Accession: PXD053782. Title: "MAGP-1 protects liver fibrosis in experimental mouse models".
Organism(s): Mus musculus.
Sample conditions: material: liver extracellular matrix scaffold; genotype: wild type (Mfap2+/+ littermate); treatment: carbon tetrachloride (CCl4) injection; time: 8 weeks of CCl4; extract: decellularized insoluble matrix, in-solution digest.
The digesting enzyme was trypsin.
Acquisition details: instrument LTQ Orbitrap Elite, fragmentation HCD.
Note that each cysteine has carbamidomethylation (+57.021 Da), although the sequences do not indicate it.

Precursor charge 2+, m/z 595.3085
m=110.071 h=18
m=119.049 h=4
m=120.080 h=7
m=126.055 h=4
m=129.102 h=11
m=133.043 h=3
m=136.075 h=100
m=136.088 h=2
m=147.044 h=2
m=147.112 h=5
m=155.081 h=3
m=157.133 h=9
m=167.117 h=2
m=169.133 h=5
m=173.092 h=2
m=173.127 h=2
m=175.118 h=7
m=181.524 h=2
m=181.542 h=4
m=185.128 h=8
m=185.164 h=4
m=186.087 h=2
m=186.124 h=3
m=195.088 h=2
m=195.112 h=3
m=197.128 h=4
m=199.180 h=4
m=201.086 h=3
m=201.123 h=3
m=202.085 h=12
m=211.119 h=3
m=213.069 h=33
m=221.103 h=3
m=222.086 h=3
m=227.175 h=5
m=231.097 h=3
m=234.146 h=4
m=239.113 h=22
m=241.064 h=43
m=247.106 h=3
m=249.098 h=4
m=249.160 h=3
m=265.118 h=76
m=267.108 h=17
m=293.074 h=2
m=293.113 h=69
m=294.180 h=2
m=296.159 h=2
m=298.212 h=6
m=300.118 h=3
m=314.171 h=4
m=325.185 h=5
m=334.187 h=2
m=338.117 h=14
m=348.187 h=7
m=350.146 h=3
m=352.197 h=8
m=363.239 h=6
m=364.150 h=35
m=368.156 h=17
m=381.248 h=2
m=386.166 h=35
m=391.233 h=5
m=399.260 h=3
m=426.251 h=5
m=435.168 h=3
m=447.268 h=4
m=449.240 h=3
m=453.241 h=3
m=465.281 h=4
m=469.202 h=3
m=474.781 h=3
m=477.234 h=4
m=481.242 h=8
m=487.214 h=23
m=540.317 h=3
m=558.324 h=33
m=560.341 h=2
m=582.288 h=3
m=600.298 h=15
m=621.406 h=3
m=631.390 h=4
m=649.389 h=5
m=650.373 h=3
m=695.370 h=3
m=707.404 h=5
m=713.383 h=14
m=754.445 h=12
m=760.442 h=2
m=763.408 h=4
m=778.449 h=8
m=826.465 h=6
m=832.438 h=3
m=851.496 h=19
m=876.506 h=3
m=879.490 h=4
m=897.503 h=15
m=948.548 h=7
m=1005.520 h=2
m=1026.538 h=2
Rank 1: YEALLLTHET
Reliability: 0.99
Close rivals: none in contention
Modifications: none | Molecular formula: C54H84N12O18 | Theoretical neutral mass: 1188.6027 Da | Mass error: -0.2 ppm | Share of listed intensity explained: 61% | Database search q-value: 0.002 | Taxon: Mus musculus | Observed mass: 1188.602 Da
Assigned peaks: 110.071 H immonium; 136.075 Y immonium; 157.133 int AL-CO; 173.092 int EA-CO; 185.128 int AL; 199.180 int LL-CO; 201.086 int EA; 211.119 int TH-CO; 221.103 int TH-H2O; 227.175 int LL; 231.097 y2-H2O; 239.113 int TH; 249.098 int HE-H2O; 265.118 a2; 267.108 int HE; 293.113 b2; 296.159 int EAL-H2O; 298.212 int ALL; 314.171 int EAL; 334.187 int LTH-H2O; 348.187 y6-H2O(2+); 352.197 int LTH; 364.150 b3; 368.156 y3-H2O; 386.166 y3; 449.240 a4; 465.281 int LLTH; 469.202 y4-H2O; 477.234 b4; 481.242 int LTHE; 487.214 y4; 582.288 y5-H2O; 600.298 y5; 695.370 y6-H2O; 713.383 y6; 826.465 y7; 879.490 y8-H2O; 897.503 y8; 1026.538 y9